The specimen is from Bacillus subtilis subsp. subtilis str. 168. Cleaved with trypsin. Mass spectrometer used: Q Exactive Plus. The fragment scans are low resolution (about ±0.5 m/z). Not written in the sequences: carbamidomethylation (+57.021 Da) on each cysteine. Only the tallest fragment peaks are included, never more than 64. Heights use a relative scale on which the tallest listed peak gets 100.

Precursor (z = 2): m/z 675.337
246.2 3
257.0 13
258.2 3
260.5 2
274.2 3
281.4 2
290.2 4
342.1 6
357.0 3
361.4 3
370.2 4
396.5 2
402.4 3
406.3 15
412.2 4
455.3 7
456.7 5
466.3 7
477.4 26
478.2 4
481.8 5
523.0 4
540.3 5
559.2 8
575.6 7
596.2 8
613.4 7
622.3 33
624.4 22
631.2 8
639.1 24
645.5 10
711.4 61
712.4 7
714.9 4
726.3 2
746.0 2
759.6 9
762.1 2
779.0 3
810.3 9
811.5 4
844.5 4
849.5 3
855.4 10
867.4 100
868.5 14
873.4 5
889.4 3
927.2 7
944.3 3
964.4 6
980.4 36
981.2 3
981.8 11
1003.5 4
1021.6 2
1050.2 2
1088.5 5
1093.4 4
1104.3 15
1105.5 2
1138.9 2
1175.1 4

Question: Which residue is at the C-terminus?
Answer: Arginine [R].

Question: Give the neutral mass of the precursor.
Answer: (m/z − 1.00728) × 2 = 1348.659 Da.

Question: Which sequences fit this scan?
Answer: ANAILGVSM(+15.99)ACAR (firm)

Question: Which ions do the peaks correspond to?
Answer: {"246.2": "y2", "257.0": "b3", "370.2": "b4", "406.3": "y3", "455.3": "a5", "466.3": "b5-NH3", "477.4": "y4", "478.2": "y4 isotope", "540.3": "b6", "622.3": "b7-NH3", "624.4": "y5", "711.4": "y6", "712.4": "y6 isotope", "726.3": "b8", "810.3": "y7", "811.5": "y7 isotope", "849.5": "y8-H2O", "855.4": "b9-H2O", "867.4": "y8", "868.5": "y8 isotope", "873.4": "b9", "980.4": "y9", "981.2": "y9 isotope", "1093.4": "y10", "1104.3": "b11"}

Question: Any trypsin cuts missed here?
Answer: None.

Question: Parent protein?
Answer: Enolase (eno, P37869), residues 108 to 120.